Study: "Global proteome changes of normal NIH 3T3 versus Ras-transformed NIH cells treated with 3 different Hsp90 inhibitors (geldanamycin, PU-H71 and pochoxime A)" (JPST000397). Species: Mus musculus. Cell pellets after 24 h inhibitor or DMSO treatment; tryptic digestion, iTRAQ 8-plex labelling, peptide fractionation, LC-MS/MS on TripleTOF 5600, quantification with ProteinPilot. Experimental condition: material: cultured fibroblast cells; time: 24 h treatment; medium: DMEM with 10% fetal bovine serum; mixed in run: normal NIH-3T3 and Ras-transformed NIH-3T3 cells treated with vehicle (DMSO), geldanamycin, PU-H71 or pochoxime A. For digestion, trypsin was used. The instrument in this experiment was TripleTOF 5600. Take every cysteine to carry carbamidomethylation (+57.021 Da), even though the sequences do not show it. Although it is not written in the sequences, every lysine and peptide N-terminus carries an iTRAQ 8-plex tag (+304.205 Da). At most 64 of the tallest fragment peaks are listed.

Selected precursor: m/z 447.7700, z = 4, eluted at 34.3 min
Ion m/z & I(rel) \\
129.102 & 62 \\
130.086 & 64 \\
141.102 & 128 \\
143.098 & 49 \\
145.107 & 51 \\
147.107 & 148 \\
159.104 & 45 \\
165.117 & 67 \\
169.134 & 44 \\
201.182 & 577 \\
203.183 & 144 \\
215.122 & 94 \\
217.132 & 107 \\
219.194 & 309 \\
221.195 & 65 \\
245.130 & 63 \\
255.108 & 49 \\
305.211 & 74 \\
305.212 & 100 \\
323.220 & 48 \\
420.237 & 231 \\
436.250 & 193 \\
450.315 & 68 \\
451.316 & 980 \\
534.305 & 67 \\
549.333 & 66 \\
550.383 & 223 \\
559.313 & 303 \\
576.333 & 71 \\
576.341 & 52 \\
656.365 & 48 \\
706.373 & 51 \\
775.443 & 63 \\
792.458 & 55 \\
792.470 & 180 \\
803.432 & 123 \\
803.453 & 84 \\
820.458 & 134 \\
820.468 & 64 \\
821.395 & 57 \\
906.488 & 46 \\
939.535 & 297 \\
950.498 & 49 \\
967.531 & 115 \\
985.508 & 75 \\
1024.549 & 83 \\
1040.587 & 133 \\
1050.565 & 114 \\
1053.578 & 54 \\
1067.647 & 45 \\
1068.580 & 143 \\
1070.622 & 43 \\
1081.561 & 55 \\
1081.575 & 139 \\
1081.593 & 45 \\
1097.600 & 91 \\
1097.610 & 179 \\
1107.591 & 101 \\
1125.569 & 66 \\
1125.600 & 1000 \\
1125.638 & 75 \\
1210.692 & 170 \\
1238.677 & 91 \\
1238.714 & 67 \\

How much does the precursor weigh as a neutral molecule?
1787.051 Da [(m/z − 1.00728) × 4].

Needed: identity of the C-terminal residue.
K (lysine).

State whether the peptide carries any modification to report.
None to report.

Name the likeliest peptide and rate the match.
1. DRPFFTGLVK (confidence 0.99)

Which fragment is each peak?
b7 1125.60, y1 451.32, b2-NH3 559.31, a5 939.54, b1 420.24, y2 550.38, b6 1068.58, b4 820.46, b4-NH3 803.43, b5 967.53, b6-H2O 1050.57, b7-H2O 1107.59, whole tag 305.21, a7 1097.60, b8 1238.68, y7-H2O^2 549.33, b2 576.34, b5-NH3 950.50, b3-NH3 656.37

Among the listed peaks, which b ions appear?
b1, b2, b4, b5, b6, b7 and b8.

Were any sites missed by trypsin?
No site was missed.

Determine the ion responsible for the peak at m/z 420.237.
The ion observed at m/z 420.237 is b1. It represents the first residue (D), charge 1+.

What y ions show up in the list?
y1 and y2.